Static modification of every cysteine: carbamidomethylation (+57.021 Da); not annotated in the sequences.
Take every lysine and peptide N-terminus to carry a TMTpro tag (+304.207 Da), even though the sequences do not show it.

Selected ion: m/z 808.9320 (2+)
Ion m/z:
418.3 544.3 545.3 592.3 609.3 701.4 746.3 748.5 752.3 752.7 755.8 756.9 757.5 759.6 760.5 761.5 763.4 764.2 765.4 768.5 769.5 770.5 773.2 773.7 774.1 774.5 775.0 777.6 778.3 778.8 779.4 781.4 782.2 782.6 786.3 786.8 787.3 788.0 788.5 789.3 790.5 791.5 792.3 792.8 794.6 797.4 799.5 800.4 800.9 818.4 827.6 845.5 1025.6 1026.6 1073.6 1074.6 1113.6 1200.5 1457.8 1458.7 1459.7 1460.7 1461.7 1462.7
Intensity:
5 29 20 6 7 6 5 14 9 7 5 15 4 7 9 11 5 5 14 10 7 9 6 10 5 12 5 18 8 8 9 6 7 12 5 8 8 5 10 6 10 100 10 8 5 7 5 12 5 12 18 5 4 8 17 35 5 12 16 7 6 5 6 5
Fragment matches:
418.3	b1+
544.3	y5+
592.3	b3+
760.5	b5+
1025.6	y10+
1073.6	b8+
Suggested sequence: LSSPAPTDAPNRS, 45%
Observed mass: 1615.849 Da

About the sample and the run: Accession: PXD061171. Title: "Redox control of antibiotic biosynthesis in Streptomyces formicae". The analysed material came from Streptomyces formicae. Experimental condition: material: whole-cell biomass; medium: SFM agar; time: 5 days growth. The peptides come from proteins digested with trypsin. Instrument: Orbitrap Eclipse; fragmentation: CID. The fragment scans are low resolution (about ±0.5 m/z).